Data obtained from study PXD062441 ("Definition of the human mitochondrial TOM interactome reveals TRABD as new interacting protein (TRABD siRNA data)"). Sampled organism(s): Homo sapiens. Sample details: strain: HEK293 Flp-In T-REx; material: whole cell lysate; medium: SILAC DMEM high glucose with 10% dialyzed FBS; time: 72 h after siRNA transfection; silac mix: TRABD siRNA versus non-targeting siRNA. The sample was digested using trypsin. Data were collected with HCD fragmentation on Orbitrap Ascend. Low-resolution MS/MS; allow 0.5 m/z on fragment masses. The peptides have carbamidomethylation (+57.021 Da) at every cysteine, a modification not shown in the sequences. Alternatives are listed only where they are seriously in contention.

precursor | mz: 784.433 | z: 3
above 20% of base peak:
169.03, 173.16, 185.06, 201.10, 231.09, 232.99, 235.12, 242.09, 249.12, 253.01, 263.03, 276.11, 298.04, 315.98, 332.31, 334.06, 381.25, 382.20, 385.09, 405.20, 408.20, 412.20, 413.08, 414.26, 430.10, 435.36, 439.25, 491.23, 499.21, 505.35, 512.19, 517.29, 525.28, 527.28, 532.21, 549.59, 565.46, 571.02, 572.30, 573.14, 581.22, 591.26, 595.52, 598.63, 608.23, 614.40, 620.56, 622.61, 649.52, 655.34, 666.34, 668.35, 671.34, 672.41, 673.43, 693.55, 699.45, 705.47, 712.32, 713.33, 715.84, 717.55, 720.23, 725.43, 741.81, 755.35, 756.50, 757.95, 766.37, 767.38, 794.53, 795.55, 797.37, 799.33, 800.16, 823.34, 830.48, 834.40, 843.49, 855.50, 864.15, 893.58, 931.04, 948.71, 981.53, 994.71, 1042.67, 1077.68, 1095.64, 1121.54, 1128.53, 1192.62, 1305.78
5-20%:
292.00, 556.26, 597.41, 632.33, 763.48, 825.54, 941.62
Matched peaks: 381.25 is y3 +LLK[Label:13C(6)15N(2)]; 693.55 is y6 +AQI; 794.53 is y7 +T; 893.58 is y8 +V; 994.71 is y9 +T; 1095.64 is y10 +T; 843.49 is y15^2; 405.20 is b3 +LYQ; 666.34 is b5 +FN; 763.48 is b6 +P; 834.40 is b7 +A; 981.53 is b8 +F; 1128.53 is b9 +F; 1042.67 is b18^2; 249.12 is a2; 795.55 is y7 iso1
Peptide: LYQFNPAFFQTTVTAQILLK[Label:13C(6)15N(2)], probability 99%
Calculated monoisotopic mass: 2350.2817 Da | Share of listed intensity explained: 22% | Cleavages seen: 13 of 19 | Residues whose order the peaks leave open: L1-Q3, F4-N5, A15-I17, L19-K20